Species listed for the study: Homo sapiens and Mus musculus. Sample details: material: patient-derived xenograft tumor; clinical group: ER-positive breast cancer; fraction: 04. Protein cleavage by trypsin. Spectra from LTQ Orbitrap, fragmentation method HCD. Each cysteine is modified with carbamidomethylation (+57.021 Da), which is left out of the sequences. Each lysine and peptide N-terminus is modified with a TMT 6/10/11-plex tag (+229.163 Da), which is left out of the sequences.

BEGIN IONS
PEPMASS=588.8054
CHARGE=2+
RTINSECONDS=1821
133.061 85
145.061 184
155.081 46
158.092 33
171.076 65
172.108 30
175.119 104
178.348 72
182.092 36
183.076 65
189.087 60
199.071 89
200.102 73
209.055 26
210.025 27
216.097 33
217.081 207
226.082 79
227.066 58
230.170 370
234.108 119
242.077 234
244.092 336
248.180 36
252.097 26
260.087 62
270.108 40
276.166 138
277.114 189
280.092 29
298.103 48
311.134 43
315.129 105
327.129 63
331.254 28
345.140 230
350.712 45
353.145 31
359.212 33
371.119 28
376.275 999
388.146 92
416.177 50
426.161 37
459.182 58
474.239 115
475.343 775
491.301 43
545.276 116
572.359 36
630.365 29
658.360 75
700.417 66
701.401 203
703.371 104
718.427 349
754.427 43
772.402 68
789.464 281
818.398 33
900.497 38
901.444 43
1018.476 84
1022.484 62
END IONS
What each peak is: [(175.119, "y1"), (276.166, "y2"), (703.371, "y6"), (818.398, "y7"), (359.212, "b1"), (474.239, "b2"), (545.276, "b3"), (658.360, "b4"), (772.402, "b5"), (901.444, "b6"), (158.092, "y1-NH3"), (630.365, "a4"), (230.170, "cleaved tag")]
Candidate peptides:
1. EDALNETR (prob. 90%)
PTMs: only the fixed ones
Elemental formula: C45[13C]4H82N13[15N]O19
Theoretical neutral mass: 1175.5985 Da
Mass error: -1.9 ppm
Matched intensity: 17%
Cleavages seen: 7 of 7
Protein match: Clusterin (CLU, P10909)
Neutral mass: 1175.596 Da